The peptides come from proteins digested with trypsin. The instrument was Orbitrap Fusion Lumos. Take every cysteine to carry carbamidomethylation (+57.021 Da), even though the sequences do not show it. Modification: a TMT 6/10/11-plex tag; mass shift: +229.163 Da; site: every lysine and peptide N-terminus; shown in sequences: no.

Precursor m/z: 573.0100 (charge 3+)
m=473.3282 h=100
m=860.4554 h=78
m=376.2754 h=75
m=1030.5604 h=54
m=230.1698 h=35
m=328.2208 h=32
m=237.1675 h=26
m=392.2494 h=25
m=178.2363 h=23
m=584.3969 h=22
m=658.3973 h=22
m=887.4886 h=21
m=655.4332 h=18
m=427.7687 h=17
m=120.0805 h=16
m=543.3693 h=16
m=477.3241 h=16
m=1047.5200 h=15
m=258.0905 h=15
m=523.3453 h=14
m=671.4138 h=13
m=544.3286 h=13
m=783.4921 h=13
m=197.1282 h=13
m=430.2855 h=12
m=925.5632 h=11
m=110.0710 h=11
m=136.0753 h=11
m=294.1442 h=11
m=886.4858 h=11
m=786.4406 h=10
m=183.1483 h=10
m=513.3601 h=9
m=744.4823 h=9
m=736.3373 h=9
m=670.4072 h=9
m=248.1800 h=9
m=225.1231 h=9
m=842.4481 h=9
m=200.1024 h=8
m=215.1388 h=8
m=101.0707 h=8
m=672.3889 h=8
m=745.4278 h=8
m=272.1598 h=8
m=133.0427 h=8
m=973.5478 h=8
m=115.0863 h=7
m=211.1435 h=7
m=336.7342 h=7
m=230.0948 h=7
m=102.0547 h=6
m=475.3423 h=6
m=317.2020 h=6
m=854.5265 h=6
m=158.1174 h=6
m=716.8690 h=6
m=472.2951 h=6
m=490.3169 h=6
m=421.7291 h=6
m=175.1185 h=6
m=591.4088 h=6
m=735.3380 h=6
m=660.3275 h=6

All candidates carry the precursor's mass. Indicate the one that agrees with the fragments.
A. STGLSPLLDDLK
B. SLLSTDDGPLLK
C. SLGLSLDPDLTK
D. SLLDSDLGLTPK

Answer: D
The number of matched b and y ions is 2 for A, 4 for B, 4 for C and 12 for D.

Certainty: 99%
Peak annotations: {"197.1282": "internal LT-H2O", "215.1388": "internal LT", "230.1698": "cleaved tag", "237.1675": "y2(2+)", "272.1598": "internal GLT", "317.2020": "b1", "376.2754": "y1", "430.2855": "b2", "473.3282": "y2", "543.3693": "b3", "658.3973": "b4", "744.4823": "y5", "745.4278": "b5", "842.4481": "b6-H2O", "860.4554": "b6", "973.5478": "b7", "1030.5604": "b8"}